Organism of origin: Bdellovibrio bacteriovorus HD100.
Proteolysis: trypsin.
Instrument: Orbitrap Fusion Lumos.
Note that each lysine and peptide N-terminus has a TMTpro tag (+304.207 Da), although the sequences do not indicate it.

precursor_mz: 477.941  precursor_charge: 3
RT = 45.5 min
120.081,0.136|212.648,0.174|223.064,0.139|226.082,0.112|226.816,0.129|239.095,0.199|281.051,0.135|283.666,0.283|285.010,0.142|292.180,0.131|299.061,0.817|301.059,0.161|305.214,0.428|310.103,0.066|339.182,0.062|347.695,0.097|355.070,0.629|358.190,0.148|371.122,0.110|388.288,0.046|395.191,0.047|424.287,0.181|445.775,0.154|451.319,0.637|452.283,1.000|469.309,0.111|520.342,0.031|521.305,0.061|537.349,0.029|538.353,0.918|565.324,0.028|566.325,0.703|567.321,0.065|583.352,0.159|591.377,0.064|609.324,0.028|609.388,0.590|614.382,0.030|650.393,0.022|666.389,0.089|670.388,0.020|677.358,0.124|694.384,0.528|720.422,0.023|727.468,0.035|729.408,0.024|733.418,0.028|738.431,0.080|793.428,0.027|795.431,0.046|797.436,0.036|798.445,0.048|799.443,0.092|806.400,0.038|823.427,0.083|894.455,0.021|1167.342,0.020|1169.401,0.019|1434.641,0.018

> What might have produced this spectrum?
  FNQEASK (confidence 99%)

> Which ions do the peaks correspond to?
120.081 imm(F) | 305.214 cleaved tag | 424.287 a1 | 451.319 y1 | 452.283 b1 | 520.342 y2-18 | 538.353 y2 | 566.325 b2 | 591.377 y3-18 | 609.388 y3 | 666.389 a3 | 677.358 b3-17 | 694.384 b3 | 720.422 y4-18 | 738.431 y4 | 795.431 a4 | 806.400 b4-17 | 823.427 b4 | 894.455 b5